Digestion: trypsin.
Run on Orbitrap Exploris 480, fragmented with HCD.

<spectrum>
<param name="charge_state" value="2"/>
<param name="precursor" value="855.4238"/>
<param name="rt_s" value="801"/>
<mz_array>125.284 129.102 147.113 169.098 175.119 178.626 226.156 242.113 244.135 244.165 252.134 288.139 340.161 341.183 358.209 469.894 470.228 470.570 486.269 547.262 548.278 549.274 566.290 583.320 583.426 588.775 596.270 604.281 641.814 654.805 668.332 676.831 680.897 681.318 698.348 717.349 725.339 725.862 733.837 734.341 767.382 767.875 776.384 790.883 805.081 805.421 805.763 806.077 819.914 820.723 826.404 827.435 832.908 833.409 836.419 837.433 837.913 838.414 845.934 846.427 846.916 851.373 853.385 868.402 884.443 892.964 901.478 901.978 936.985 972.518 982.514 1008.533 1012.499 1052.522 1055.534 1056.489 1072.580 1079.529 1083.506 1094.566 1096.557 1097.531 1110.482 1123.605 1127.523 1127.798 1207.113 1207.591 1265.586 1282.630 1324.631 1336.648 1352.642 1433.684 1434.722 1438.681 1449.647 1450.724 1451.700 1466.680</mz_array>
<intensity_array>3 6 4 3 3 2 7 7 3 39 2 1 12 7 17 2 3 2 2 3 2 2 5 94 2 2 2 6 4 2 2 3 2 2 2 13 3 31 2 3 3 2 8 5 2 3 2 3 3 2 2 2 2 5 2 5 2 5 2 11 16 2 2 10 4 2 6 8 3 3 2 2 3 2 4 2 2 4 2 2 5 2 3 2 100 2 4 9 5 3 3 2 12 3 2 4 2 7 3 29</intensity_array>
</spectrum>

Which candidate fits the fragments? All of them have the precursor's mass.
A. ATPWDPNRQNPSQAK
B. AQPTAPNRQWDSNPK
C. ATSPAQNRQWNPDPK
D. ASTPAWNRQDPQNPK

Answer: D (ASTPAWNRQDPQNPK). Per candidate, the matched b and y ions number 2 for A, 10 for B, 11 for C and 22 for D.

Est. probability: 0.99
Fragment matches: 129.102 y(1)-H2O, 147.113 y(1), 169.098 internal PA, 226.156 y(2)-H2O, 242.113 b(3)-H2O, 244.165 y(2), 340.161 internal PQN, 341.183 y(3)-NH3, 358.209 y(3), 486.269 y(4), 566.290 y(5)-NH3, 583.320 y(5), 604.281 b(11)-NH3++, 641.814 y(10)++, 668.332 y(11)-H2O++, 676.831 b(12)++, 681.318 y(6)-NH3, 698.348 y(6), 717.349 y(12)-NH3++, 725.339 b(13)-NH3++, 725.862 y(12)++, 733.837 b(13)++, 734.341 b(13)++ isotope, 767.382 y(13)-H2O++, 767.875 y(13)-NH3++, 776.384 y(13)++, 819.914 y(14)++, 826.404 y(7), 846.427 parent-H2O++, 846.916 parent-NH3++, 884.443 b(8), 982.514 y(8), 1012.499 b(9), 1079.529 y(9)-NH3, 1096.557 y(9), 1110.482 b(10)-NH3, 1127.523 b(10), 1265.586 y(10)-NH3, 1282.630 y(10), 1336.648 y(11)-NH3, 1352.642 b(12), 1433.684 y(12)-NH3, 1438.681 a(13), 1449.647 b(13)-NH3, 1450.724 y(12), 1466.680 b(13)